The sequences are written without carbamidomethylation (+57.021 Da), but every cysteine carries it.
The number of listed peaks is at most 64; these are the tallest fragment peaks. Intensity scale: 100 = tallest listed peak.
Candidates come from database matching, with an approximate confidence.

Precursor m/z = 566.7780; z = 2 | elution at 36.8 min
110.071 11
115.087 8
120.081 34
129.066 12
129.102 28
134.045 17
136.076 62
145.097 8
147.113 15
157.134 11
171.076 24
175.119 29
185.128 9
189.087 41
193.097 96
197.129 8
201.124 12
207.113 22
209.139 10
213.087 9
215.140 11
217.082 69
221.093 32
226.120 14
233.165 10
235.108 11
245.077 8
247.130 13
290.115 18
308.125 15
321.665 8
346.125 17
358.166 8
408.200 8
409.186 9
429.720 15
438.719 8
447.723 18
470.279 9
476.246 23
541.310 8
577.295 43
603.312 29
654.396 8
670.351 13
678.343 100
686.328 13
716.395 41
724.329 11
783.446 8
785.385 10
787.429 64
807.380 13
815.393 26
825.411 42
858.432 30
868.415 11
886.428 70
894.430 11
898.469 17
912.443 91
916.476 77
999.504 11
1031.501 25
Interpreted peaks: 134.045 = y1 | 189.087 = a2 | 217.082 = b2 | 247.130 = y2 | 346.125 = b3 | 408.200 = b7^2 | 603.312 = y5 | 716.395 = y6 | 787.429 = y7 | 815.393 = b7 | 858.432 = a8 | 868.415 = b8-18 | 886.428 = b8 | 898.469 = y8-18 | 916.476 = y8 | 999.504 = b9 | 1031.501 = y9
Rank 1: TDEALREALD
Reliability: very high
Calculated mass: 1131.5408 Da | Error: +0.6 ppm | Matched intensity: 36% | Backbone bonds with an ion: 8 of 9 | Measured neutral mass: 1131.541 Da | Cleavage: one end was not made by the enzyme | Order not shown by the fragments: R6-E7

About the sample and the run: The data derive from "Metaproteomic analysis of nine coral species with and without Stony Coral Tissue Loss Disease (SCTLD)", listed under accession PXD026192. Proteolytic enzyme: trypsin. The mass spectrometer used for acquisition was Orbitrap Fusion Lumos.